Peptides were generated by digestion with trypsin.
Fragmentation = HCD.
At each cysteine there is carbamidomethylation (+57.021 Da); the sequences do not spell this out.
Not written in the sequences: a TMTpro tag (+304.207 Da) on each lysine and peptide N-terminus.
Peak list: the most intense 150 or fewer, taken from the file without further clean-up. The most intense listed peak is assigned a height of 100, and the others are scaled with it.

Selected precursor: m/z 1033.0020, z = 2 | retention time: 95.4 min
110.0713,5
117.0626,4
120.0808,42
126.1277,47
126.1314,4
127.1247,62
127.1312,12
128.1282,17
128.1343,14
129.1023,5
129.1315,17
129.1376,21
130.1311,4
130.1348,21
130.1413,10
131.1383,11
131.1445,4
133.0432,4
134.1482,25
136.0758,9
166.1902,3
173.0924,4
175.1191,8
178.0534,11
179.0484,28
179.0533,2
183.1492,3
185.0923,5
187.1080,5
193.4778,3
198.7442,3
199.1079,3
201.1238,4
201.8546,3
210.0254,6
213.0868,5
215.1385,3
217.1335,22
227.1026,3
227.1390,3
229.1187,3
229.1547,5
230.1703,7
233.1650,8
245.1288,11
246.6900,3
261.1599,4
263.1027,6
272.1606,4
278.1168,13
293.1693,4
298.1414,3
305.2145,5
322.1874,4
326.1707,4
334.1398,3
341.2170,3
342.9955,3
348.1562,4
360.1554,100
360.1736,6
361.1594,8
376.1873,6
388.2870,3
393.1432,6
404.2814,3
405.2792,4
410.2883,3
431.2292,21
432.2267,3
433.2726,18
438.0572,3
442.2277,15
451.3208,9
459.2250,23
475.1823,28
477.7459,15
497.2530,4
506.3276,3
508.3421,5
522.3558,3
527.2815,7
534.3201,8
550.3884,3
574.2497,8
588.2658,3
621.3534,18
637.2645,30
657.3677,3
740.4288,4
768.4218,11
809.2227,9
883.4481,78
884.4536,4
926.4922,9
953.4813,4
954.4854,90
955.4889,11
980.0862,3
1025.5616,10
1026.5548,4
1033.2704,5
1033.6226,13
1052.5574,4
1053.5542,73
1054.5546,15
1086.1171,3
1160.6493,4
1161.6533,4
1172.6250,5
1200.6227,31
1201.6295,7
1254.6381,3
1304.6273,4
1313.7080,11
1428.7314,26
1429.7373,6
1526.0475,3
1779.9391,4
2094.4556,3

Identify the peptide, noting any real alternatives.
QTSFDAVFLDPFDVC 0.99

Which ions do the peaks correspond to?
120.0808 imm(F); 126.1277 reporter ion; 126.1314 reporter ion; 127.1247 reporter ion; 127.1312 reporter ion; 128.1282 reporter ion; 128.1343 reporter ion; 129.1315 reporter ion; 129.1376 reporter ion; 130.1311 reporter ion; 130.1348 reporter ion; 130.1413 reporter ion; 131.1383 reporter ion; 131.1445 reporter ion; 133.0432 imm(C(cam)); 134.1482 reporter ion; 179.0484 y1; 185.0923 DP-CO internal; 201.1238 LD-CO internal; 213.0868 DP internal; 217.1335 PF-CO internal; 229.1187 LD internal; 233.1650 FL-CO internal; 245.1288 PF internal; 261.1599 FL internal; 263.1027 FD internal; 278.1168 y2; 305.2145 intact tag; 326.1707 LDP internal; 334.1398 FDA internal; 360.1554 DPF internal; 361.1594 DPF internal M+1; 376.1873 FLD internal; 393.1432 y3; 405.2792 a1; 433.2726 b1; 459.2250 PFDV internal; 475.1823 DPFD internal; 506.3276 a2; 534.3201 b2; 621.3534 b3; 637.2645 y5; 740.4288 a4; 768.4218 b4; 883.4481 b5; 884.4536 b5 M+1; 926.4922 a6; 954.4854 b6; 955.4889 b6 M+1; 1025.5616 a7; 1053.5542 b7; 1054.5546 b7 M+1; 1172.6250 a8; 1200.6227 b8; 1201.6295 b8 M+1; 1313.7080 b9; 1428.7314 b10; 1429.7373 b10 M+1